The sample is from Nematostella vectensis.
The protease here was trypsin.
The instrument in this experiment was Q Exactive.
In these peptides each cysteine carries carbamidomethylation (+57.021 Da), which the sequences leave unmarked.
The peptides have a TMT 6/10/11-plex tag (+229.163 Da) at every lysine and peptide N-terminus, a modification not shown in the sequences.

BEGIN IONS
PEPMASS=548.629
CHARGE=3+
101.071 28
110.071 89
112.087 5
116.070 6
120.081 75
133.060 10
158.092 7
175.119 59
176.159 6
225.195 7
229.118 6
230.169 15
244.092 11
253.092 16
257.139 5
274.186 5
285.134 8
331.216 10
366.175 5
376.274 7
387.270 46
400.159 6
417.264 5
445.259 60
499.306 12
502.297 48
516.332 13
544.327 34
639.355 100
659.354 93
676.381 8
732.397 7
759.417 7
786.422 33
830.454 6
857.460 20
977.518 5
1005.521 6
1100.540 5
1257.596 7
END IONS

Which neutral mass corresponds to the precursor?
(m/z − 1.00728) × 3 = 1642.865 Da.

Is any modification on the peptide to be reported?
None to report.

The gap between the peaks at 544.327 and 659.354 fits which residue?
Observed 115.027, residue mass 115.027, matched to aspartate (D).

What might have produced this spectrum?
1. TNVDQAFHDLVR - very high, 99%

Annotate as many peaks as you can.
y1 at 175.119, y2 at 274.186, y3 at 387.270, y4 at 502.297, y5 at 639.355, y6 at 786.422, y7 at 857.460, y9 at 1100.540, b1 at 331.216, b2 at 445.259, b3 at 544.327, b4 at 659.354, b7 at 1005.521, b9 at 1257.596, y1-17 at 158.092, a2 at 417.264, a3 at 516.332, a7 at 977.518, internal DL at 229.118, internal DQ at 244.092, internal HD at 253.092, internal FH-28 at 257.139, internal FH at 285.134, internal HDL at 366.175, internal FHD at 400.159, Imm-Q at 101.071, Imm-H at 110.071, Imm-R-17 at 112.087, Imm-F at 120.081, tag ion at 230.169